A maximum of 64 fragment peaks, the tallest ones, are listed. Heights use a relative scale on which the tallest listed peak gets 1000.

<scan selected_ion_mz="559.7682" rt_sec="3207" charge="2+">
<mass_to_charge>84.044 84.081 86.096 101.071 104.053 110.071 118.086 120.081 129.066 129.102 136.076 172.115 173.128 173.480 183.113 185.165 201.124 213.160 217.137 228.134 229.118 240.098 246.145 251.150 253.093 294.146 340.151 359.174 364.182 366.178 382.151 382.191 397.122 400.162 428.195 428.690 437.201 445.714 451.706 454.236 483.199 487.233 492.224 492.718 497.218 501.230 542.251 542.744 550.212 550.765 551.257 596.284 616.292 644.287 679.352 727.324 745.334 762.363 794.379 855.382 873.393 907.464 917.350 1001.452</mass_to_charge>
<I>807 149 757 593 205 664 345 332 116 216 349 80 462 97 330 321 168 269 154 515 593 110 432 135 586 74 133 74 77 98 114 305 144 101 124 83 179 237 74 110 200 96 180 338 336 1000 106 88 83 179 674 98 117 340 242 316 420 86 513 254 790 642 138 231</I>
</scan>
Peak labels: 118.09 y1+ +V, 246.15 y2+ +Q, 382.19 b3+ +MLH, 497.22 b4+ +D, 644.29 b5+ +F, 745.33 b6+ +T, 873.39 b7+ +Q, 437.20 b7++, 1001.45 b8+ +Q, 501.23 b8++, 228.13 y2-H2O+, 229.12 y2-NH3+, 364.18 b3-H2O+, 727.32 b6-H2O+, 855.38 b7-H2O+, 428.20 b7-H2O++, 428.69 b7-NH3++, 492.22 b8-H2O++, 492.72 b8-NH3++, 217.14 a2+, 616.29 a5+, 550.77 p-H2O++, 551.26 p-NH3++, 251.15 internal LH, 253.09 internal HD, 366.18 internal LHD, 400.16 internal HDF, 84.04 imm. Q-NH3, 86.10 imm. L/I, 101.07 imm. Q, 104.05 imm. M, 110.07 imm. H, 120.08 imm. F
Call: MLHDFTQQV
Chance of being right: 99%
Modified residues: none
Formula: C49H75N13O15S
Precursor mass error: -0.7 ppm
Intensity explained: 67%
Cleavages seen: 6 of 8
Protein match: Phosphatidylinositol 4,5-bisphosphate 3-kinase catalytic subunit gamma isoform (PIK3CG, P48736)
Protein positions: 728-736
Precursor neutral mass: 1117.522 Da
Order not shown by the fragments: M1-H3

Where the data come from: The specimen is from Homo sapiens. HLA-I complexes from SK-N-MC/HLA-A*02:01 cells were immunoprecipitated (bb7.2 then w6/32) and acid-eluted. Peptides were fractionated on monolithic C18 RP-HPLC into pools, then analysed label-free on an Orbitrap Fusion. Recorded for this sample: run type: fraction series; strain: SK-N-MC expressing HLA-A*02:01; material: cells; health: Ewing sarcoma; treatment: interferon gamma; dose: 100 IU/mL; time: 24 h; extract: HLA class I peptides (bb7.2 immunoprecipitation); fraction: 7. Prep note: protease digestion skipped. MS/MS on Orbitrap Fusion, fragmentation by HCD.